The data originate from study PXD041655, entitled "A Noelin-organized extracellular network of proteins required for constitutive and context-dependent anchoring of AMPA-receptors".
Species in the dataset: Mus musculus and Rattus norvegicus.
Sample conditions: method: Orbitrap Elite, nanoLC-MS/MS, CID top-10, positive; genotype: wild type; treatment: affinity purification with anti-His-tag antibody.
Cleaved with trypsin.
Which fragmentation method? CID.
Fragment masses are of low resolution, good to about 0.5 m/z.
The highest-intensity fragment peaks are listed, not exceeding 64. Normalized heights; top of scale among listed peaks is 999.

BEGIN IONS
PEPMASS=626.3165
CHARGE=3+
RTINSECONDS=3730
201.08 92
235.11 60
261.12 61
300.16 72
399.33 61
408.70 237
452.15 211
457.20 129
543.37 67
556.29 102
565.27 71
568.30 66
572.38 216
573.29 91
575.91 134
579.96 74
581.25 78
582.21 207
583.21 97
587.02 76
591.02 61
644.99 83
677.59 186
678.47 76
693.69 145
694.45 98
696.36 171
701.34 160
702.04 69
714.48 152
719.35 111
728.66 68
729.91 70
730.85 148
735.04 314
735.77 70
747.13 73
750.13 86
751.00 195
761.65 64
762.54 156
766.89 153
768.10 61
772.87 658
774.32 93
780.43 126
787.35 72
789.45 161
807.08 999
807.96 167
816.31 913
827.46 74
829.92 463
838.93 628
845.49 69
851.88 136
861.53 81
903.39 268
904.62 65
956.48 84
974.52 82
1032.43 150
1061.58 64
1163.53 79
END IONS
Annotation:
m/z 201.08: b2
m/z 300.16: b3
m/z 399.33: b4
m/z 408.70: y6^2
m/z 452.15: y7^2
m/z 457.20: y3
m/z 556.29: y4
m/z 579.96: b11^2
m/z 582.21: y9^2
m/z 696.36: b7-H2O
m/z 701.34: y5-H2O
m/z 714.48: b7
m/z 719.35: y5
m/z 730.85: y12-H2O^2
m/z 780.43: y13-H2O^2
m/z 789.45: y13^2
m/z 816.31: y6
m/z 827.46: b8-H2O
m/z 829.92: y14-H2O^2
m/z 838.93: y14^2
m/z 845.49: b8
m/z 903.39: y7
m/z 956.48: b9-H2O
m/z 974.52: b9
m/z 1032.43: y8
m/z 1061.58: b10
m/z 1163.53: y9
Top candidate: TVVVTTIMESPYVM[Oxidation]YK
Conf.: almost certain
Molecular formula: C85H137N17O26S2 | Theoretical neutral mass: 1875.9362 Da | Error: -4.5 ppm | Matched intensity: 49% | Bonds covered: 10 of 15 | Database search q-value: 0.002